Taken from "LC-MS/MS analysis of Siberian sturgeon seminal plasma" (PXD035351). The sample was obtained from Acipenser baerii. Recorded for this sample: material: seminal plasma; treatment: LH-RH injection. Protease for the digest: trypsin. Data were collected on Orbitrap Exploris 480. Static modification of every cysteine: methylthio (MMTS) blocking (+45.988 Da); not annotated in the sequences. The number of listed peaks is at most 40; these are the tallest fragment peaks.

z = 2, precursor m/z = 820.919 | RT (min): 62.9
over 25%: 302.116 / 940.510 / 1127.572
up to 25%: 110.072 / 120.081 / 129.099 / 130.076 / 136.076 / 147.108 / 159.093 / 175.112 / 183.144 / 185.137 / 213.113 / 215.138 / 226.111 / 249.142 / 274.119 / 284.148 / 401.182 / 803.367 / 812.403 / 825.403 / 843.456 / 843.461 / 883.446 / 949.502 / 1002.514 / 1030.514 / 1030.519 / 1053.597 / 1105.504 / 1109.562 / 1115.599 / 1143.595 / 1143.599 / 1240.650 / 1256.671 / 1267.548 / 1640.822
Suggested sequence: DWVIPPISVSENER, probable, 90%
Modified residues: none
Formula: C73H113N19O24
Theoretical neutral mass: 1639.8206 Da
Cleavages seen: 4 of 13
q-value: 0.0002
Order taken from the database: D1-W2, P6-R14
Fragment annotation:
- 1030.514: y9+
- 1127.572: y10+
- 1240.650: y11+
- 302.116: b2+
- 401.182: b3+
- 1109.562: y10-H2O+
- 274.119: a2+
- 812.403: precursor-NH3++
- 1640.822: precursor+
- 159.093: imm W